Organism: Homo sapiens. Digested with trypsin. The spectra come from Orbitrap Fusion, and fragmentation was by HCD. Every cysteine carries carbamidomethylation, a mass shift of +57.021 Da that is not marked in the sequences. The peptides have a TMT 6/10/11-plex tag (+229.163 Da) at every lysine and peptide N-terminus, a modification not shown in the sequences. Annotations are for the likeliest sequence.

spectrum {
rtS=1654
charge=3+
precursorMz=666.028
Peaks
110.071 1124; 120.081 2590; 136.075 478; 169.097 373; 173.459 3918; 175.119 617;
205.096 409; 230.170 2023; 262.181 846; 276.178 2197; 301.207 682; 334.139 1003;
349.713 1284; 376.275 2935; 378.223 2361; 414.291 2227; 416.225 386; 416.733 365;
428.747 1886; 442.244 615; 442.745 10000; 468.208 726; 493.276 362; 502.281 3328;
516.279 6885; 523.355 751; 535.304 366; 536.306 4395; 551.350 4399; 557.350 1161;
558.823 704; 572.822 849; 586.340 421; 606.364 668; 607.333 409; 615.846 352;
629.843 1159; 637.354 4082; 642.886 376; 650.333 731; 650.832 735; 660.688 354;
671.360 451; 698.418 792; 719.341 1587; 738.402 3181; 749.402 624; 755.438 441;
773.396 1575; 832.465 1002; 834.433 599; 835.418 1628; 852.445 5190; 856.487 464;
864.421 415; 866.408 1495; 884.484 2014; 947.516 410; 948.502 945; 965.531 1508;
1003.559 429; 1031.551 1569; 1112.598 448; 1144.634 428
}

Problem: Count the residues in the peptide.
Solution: Residues: 13.

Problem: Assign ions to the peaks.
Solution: 376.275 y1 +K | 536.306 y2 +C | 637.354 y3 +T | 738.402 y4 +T | 852.445 y5 +N | 965.531 y6 +L | 1112.598 y7 +F | 301.207 b1 +A | 414.291 b2 +L | 551.350 b3 +H | 276.178 b3++ | 698.418 b4 +F | 349.713 b4++ | 755.438 b5 +G | 378.223 b5++ | 884.484 b6 +E | 442.745 b6++ | 1031.551 b7 +F | 516.279 b7++ | 1144.634 b8 +L | 572.822 b8++ | 629.843 b9++ +N | 834.433 y5-H2O | 835.418 y5-NH3 | 947.516 y6-H2O | 948.502 y6-NH3 | 671.360 b10-H2O++ | 523.355 a3 | 856.487 a6 | 1003.559 a7 | 205.096 internal FG | 334.139 internal FGE | 110.071 imm. H | 120.081 imm. F | 230.170 intact tag

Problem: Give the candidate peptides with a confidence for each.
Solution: {"ALHFGEFLNTTCK": "very high, 99%"}

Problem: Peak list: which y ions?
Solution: y1, y2, y3, y4, y5, y6 and y7.